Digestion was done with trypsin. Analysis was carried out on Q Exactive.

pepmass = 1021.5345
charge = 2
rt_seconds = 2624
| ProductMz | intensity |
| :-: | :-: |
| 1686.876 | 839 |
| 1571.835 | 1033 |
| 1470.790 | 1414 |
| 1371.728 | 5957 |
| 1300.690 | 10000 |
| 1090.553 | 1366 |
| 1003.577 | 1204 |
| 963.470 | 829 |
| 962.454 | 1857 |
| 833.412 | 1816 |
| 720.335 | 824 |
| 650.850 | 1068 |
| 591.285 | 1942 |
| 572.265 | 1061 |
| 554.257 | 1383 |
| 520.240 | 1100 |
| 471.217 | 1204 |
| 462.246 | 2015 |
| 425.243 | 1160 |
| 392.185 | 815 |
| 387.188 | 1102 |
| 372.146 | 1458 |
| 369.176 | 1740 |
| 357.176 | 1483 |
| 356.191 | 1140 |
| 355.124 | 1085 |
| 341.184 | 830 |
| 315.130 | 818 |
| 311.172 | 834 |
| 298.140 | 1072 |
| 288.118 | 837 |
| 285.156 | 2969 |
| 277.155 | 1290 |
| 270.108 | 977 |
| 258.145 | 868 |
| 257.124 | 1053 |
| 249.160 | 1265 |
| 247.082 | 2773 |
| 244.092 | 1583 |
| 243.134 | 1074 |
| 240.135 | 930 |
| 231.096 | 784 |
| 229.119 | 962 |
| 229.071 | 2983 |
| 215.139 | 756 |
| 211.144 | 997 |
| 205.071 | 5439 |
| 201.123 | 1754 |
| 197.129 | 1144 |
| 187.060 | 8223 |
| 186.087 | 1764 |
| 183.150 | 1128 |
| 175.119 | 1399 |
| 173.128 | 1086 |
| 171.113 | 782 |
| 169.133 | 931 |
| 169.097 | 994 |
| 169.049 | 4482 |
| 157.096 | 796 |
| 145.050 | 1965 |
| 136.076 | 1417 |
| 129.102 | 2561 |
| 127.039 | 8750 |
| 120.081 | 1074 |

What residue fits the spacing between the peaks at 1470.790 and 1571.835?
Observed difference: 101.045. Matching residue: threonine (T). Residue mass: 101.048.

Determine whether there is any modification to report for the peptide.
None to report.

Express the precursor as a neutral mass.
Take the m/z, subtract 1.00728, multiply what remains by 2, and you get 2041.054 Da.

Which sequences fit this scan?
VGQADTVAPLKELEEWTR, probability 99%

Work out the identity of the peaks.
175.12 y1 | 462.25 y3 | 591.29 y4 | 720.34 y5 | 833.41 y6 | 962.45 y7 | 1090.55 y8 | 1300.69 y10 | 650.85 y10++ | 1371.73 y11 | 1470.79 y12 | 1571.84 y13 | 1686.88 y14 | 157.10 b2 | 285.16 b3 | 356.19 b4 | 471.22 b5 | 572.27 b6 | 963.47 y17-NH3++ | 554.26 b6-H2O | 129.10 a2 | 257.12 internal-GQA | 270.11 internal-ADT-H2O | 288.12 internal-ADT | 315.13 internal-QAD | 387.19 internal-ADTV

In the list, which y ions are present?
y1, y3, y4, y5, y6, y7, y8, y10, y11, y12, y13 and y14.

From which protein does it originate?
FAD dependent oxidoreductase (CC77DRAFT_1031050, A0A177DMK7, Alternaria alternata), residues 329 to 346.

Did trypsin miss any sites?
The sequence shows 1: after K11.